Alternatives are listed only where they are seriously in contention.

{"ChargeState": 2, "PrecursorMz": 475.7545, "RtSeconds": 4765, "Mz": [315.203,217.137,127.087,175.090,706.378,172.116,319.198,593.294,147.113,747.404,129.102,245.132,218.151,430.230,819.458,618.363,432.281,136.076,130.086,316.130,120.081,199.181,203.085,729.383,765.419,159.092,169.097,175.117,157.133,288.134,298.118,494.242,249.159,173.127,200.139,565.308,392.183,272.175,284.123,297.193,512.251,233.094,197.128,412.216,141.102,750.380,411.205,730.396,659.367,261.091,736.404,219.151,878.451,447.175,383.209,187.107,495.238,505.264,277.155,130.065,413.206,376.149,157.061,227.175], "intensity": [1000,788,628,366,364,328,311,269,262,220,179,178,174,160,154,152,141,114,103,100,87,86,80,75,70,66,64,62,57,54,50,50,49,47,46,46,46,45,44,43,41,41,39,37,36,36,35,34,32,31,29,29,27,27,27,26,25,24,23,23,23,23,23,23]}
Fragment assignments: 147.11 -> y1 | 218.15 -> y2 | 315.20 -> y3 | 430.23 -> y4 | 593.29 -> y5 | 706.38 -> y6 | 819.46 -> y7 | 245.13 -> b2 | 129.10 -> y1-18 | 130.09 -> y1-17 | 200.14 -> y2-18 | 297.19 -> y3-18 | 412.22 -> y4-18 | 413.21 -> y4-17 | 217.14 -> a2 | 141.10 -> internal PA-28 | 169.10 -> internal PA | 199.18 -> internal LI-28 | 227.18 -> internal LI | 249.16 -> internal IY-28 | 277.16 -> internal IY | 284.12 -> internal DPA | 376.15 -> internal YDP | 392.18 -> internal IYD | 505.26 -> internal LIYD | 136.08 -> Imm-Y
Putative peptide: MLIYDPAK (prob. 0.99)
Mods: none
Calculated monoisotopic mass: 949.4943 Da
Precursor mass error: +0.2 ppm
Intensity explained: 55%
Protein: Cyclin-dependent kinase 1 (CDK1, P06493)
Position in protein: 267-274
Species: Homo sapiens
Neutral mass: 949.494 Da
Likely interfering peptide: AMEWITAK/2 at m/z 475.24, with 203.09 -> b2 | 319.20 -> y3 | 432.28 -> y4 | 618.36 -> y5 | 747.40 -> y6 | 878.45 -> y7

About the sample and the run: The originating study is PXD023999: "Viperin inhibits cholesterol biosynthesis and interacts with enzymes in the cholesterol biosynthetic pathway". Taxon: Homo sapiens. Digestion of the proteins employed trypsin. Measured on Orbitrap Fusion (HCD).